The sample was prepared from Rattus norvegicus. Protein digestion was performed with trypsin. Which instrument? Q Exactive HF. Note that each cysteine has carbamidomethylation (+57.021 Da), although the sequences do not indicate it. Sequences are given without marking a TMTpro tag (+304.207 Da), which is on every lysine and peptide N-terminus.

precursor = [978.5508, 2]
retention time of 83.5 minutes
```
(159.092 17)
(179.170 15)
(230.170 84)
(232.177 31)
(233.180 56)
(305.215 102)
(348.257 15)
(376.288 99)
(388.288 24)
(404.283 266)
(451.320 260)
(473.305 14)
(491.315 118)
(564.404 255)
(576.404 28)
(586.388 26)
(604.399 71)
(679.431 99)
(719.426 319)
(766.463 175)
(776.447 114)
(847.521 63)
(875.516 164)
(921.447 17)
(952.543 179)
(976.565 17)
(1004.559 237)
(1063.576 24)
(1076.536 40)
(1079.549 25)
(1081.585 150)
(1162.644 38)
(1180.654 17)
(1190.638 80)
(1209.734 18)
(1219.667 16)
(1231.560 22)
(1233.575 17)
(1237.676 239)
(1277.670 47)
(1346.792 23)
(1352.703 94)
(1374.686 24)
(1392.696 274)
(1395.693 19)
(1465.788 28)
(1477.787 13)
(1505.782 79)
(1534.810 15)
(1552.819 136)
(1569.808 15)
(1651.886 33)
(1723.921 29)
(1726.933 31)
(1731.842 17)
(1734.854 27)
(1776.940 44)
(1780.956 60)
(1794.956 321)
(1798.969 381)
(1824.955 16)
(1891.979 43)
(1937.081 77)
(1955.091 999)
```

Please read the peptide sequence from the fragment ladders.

The precursor m/z of 978.5508 at charge 2+ translates to a neutral mass of 1955.087 Da.

y ions, from the C-terminus, starting at water plus a proton (19.018):
y1 451.320: +432.302 = K(+304.21)
y2 564.404: +113.084 = L/I
y3 679.431: +115.027 = D
y4 766.463: +87.032 = S
y5 952.543: +186.080 = W
y6 1081.585: +129.042 = E
y7 1180.654: +99.069 = V
y8 1237.676: +57.022 = G
y9 1352.703: +115.027 = D
y10 1465.788: +113.085 = L/I
y11 1552.819: +87.031 = S
Last y -> MH+ (whole peptide): 403.28 = V with the terminal +304.21

The b ladder begins at 1.007 (a proton) and is read from the N-terminus:
b1 404.283: +403.276 = V with the terminal +304.21
b2 491.315: +87.032 = S
b3 604.399: +113.084 = L/I
b4 719.426: +115.027 = D
b5 776.447: +57.021 = G
b6 875.516: +99.069 = V
b7 1004.559: +129.043 = E
b8 1190.638: +186.079 = W
b9 1277.670: +87.032 = S
b10 1392.696: +115.026 = D
b11 1505.782: +113.086 = L/I
The last b ion falls 432.30 short of MH+ minus water, which corresponds to K(+304.21)

So the match is VSIDGVEWSDIK, and its mass works out to 1955.086 Da. Caveat: nothing in these steps tells L from I.

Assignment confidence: 0.99
Assigned peaks:
imm W	159.092
intact tag	305.215
a1	376.288
b1	404.283
y1	451.320
b2-H2O	473.305
b2	491.315
y2	564.404
a3	576.404
b3-H2O	586.388
b3	604.399
y3	679.431
b4	719.426
y4	766.463
b5	776.447
a6	847.521
b6	875.516
y5	952.543
a7	976.565
b7	1004.559
y6-H2O	1063.576
y6	1081.585
y7-H2O	1162.644
y7	1180.654
b8	1190.638
y8-H2O	1219.667
y8	1237.676
b9	1277.670
y9	1352.703
b10-H2O	1374.686
b10	1392.696
y10	1465.788
a11	1477.787
b11	1505.782
y11-H2O	1534.810
y11	1552.819